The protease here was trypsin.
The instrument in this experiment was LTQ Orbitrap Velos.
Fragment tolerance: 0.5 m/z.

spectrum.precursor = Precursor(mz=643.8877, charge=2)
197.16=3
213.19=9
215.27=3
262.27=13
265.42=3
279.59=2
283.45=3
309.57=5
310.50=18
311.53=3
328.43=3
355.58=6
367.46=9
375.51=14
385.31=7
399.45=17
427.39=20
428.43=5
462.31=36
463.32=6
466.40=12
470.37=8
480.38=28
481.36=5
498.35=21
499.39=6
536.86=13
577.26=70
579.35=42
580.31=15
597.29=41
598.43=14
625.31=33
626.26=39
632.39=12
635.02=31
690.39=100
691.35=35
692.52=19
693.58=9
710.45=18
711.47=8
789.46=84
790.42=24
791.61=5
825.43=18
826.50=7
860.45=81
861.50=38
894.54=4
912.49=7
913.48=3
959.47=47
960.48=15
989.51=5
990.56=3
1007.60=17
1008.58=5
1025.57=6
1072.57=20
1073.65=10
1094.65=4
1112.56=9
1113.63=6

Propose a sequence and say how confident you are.
LTIVAVIDSISR
Match confidence: confident, 99%
Could also be: none close

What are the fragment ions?
690.39 -> y6 | 789.46 -> y7 | 860.45 -> y8 | 577.26 -> y5 | 959.47 -> y9 | 579.35 -> b6-H2O | 597.29 -> b6 | 861.50 -> y8 isotope | 462.31 -> y4 | 691.35 -> y6 isotope | 635.02 -> precursor-H2O++ | 480.38 -> b5-H2O or y9++ | 790.42 -> y7 isotope | 498.35 -> b5 | 427.39 -> b4 | 1072.57 -> y10 | 825.43 -> b8 | 710.45 -> b7 | 1007.60 -> b10-H2O | 580.31 -> b6-H2O isotope | 960.48 -> y9 isotope | 598.43 -> b6 isotope | 536.86 -> y10++ | 262.27 -> y2 | 1073.65 -> y10 isotope | 1112.56 -> b11 | 470.37 -> a5 | 711.47 -> b7 isotope | 826.50 -> b8 isotope | 912.49 -> b9 | 1113.63 -> b11 isotope | 463.32 -> y4 isotope | 1025.57 -> b10 | 499.39 -> b5 isotope | 428.43 -> b4 isotope | 1094.65 -> b11-H2O | 894.54 -> b9-H2O | 913.48 -> b9 isotope | 197.16 -> b2-H2O

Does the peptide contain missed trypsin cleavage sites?
No, none.

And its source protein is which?
NADH dehydrogenase subunit 5 (ndhF, P73395), residues 541 to 552.

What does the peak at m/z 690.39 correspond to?
Peak m/z 690.39 -> y6: the last 6 residues (IDSISR), charge 1+.

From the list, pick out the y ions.
y2, y4, y5, y6, y7, y8, y9 and y10.